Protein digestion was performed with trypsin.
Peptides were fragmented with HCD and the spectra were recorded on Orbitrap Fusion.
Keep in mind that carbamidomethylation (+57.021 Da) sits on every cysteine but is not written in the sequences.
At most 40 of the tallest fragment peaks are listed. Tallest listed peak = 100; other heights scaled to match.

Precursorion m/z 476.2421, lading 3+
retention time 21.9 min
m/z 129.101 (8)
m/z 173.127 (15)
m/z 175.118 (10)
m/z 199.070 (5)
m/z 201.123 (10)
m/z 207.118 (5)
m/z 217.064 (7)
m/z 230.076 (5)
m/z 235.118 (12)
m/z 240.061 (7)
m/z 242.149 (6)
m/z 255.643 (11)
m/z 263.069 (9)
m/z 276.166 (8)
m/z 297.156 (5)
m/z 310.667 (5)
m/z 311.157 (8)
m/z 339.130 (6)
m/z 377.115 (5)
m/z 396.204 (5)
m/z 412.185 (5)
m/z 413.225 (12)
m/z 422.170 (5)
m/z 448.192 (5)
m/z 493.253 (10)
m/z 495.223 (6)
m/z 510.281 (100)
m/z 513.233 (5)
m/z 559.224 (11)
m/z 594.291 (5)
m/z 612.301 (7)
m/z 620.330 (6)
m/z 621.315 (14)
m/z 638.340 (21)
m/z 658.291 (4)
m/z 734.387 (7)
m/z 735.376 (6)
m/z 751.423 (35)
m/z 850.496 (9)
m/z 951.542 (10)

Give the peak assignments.
510.281 -> y4 | 751.423 -> y6 | 638.340 -> y5 | 173.127 -> int(VT-CO) | 621.315 -> y5-NH3 | 235.118 -> int(PH) | 413.225 -> y3 | 559.224 -> b6-H2O | 255.643 -> y4²⁺ | 201.123 -> int(VT) | 175.118 -> y1 | 951.542 -> y8 | 493.253 -> y4-NH3 | 263.069 -> b2 | 850.496 -> y7 | 311.157 -> y5-NH3²⁺ | 276.166 -> y2 | 734.387 -> y6-NH3 | 612.301 -> b7-CH4SO | 620.330 -> y5-H2O | 242.149 -> int(LQ) | 377.115 -> b4 | 513.233 -> b6-CH4SO | 412.185 -> b5-CH4SO | 199.070 -> b2-CH4SO | 230.076 -> int(DGG) | 207.118 -> y3²⁺ | 310.667 -> y5-H2O²⁺ | 396.204 -> y3-NH3 | 658.291 -> b7-H2O

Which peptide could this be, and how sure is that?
{"M(+15.99)DGGVTVLQPHTR": "99%"}

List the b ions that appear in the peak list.
b2 and b4.